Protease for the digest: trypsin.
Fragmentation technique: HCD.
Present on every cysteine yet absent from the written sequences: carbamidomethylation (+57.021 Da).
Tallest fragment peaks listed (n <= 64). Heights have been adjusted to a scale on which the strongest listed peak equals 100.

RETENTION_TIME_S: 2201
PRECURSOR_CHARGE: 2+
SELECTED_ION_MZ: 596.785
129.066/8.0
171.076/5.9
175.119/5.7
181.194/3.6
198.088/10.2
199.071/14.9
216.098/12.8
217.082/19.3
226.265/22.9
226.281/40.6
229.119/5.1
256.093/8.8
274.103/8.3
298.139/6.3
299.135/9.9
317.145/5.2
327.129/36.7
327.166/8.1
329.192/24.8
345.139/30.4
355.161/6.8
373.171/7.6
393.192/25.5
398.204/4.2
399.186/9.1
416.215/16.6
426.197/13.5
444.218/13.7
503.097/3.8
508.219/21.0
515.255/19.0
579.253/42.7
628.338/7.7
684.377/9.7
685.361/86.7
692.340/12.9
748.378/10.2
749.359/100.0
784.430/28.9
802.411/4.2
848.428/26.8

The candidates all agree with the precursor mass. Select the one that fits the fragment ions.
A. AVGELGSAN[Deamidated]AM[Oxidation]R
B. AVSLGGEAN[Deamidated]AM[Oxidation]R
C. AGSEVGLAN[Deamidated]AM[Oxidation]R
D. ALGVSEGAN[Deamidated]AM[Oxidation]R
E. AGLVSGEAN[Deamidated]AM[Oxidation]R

The answer is AGSEVGLAN[Deamidated]AM[Oxidation]R, option C. Compare the matched b and y ions: 5 for A, 5 for B, 10 for C, 5 for D and 6 for E.

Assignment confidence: 99%
Fragment assignments:
| m/z | ion |
|---|---|
| 175.119 | y1 |
| 393.192 | y3 |
| 508.219 | y4 |
| 579.253 | y5 |
| 692.340 | y6 |
| 749.359 | y7 |
| 848.428 | y8 |
| 129.066 | b2 |
| 216.098 | b3 |
| 345.139 | b4 |
| 329.192 | y3-CH4SO |
| 444.218 | y4-CH4SO |
| 515.255 | y5-CH4SO |
| 628.338 | y6-CH4SO |
| 685.361 | y7-CH4SO |
| 784.430 | y8-CH4SO |
| 198.088 | b3-H2O |
| 327.129 | b4-H2O |
| 426.197 | b5-H2O |
| 317.145 | a4 |
| 199.071 | internal SE-H2O |
| 217.082 | internal SE |
| 229.119 | internal EV |
| 256.093 | internal GSE-H2O |
| 274.103 | internal GSE |
| 373.171 | internal GSEV |